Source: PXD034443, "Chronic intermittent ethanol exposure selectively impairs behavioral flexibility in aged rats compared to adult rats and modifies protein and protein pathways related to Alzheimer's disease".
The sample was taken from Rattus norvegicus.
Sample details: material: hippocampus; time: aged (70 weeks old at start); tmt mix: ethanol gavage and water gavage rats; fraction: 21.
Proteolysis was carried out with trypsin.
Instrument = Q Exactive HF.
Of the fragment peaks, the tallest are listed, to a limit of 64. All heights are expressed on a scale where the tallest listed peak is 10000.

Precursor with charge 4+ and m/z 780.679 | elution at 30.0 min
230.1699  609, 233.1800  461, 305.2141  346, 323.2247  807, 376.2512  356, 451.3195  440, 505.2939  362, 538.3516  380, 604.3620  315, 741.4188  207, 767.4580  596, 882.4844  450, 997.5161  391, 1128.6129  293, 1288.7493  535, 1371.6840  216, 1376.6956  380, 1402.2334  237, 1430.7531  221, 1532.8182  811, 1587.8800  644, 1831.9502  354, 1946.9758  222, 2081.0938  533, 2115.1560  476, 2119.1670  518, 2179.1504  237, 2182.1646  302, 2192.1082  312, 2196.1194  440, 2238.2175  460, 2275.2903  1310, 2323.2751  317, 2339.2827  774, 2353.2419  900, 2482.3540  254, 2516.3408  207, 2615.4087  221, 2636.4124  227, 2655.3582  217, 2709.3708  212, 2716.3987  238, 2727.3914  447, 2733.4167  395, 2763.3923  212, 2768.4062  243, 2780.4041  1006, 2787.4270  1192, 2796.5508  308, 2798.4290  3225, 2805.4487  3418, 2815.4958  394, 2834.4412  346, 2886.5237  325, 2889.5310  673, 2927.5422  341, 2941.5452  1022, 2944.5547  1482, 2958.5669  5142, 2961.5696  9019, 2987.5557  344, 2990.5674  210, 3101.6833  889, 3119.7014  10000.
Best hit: (tmtpro)-AEVHK(tmtpro)DEDSAK(tmtpro)DDNTTK(tmtpro) - 90%
Mods: a TMTpro tag on the N-terminus, a TMTpro tag on K5, a TMTpro tag on K11 and a TMTpro tag on K17
Elemental formula: C108[13C]28H223N27[15N]8O46
Monoisotopic mass: 3118.6889 Da
Matched intensity: 30%
Backbone bonds with an ion: 11 of 16
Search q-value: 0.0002
Measured neutral mass: 3118.687 Da
Order not fixed by the main ion series: E7-D8, S9-K11, N14-T16
Labelled peaks:
m/z 305.2141: whole tag
m/z 376.2512: b_1
m/z 451.3195: y_1
m/z 505.2939: b_2
m/z 604.3620: b_3
m/z 741.4188: b_4
m/z 767.4580: y_4
m/z 882.4844: y_5
m/z 997.5161: y_6
m/z 1288.7493: b_6
m/z 1532.8182: b_8
m/z 1587.8800: y_9
m/z 1831.9502: y_11
m/z 1946.9758: y_12
m/z 2238.2175: b_12
m/z 2353.2419: b_13
m/z 2516.3408: y_14
m/z 2615.4087: y_15
m/z 3119.7014: precursor